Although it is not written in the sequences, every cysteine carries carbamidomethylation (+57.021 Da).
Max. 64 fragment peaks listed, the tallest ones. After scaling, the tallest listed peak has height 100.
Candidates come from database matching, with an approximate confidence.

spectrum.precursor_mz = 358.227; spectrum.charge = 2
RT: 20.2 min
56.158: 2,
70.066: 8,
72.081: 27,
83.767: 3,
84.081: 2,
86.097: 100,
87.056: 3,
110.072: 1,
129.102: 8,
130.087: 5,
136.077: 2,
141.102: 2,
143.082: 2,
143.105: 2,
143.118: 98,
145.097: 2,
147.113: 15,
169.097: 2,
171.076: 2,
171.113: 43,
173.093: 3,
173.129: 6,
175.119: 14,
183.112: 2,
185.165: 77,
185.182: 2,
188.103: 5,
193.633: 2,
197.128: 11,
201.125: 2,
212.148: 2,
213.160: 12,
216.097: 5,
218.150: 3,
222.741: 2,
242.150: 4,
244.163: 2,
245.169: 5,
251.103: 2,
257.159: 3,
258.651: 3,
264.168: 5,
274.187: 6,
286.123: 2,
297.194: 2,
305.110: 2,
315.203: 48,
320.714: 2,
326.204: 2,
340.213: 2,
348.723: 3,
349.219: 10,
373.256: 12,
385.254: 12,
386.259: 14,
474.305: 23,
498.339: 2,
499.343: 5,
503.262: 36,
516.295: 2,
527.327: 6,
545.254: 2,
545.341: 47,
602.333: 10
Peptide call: GLATVVR
Certainty: 98%
Elemental formula: C31H58N10O9; Explained intensity: 56%; Residues whose order the peaks leave open: G1-L2
Fragment matches:
ion	m/z
y1+	175.119
y2+	274.187
y3+	373.256
y4+	474.305
y5+	545.341
b2+	171.113
b3+	242.150
y2-NH3+	257.159
y5-H2O+	527.327
y5-H2O++	264.168
y6-H2O++	320.714
a2+	143.118
precursor-H2O++	349.219
int AT-CO	145.097
int AT	173.093
int TV-CO	173.129
int TV-H2O	183.112
int TV	201.125
imm. V	72.081
imm. L/I	86.097

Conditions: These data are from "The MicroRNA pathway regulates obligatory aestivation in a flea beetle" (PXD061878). Sampled organism(s): Psylliodes chrysocephalus. Sample details: material: whole body, adult females (pool of 4). Protein digestion was performed with trypsin. The spectra come from Q Exactive, and fragmentation was by HCD.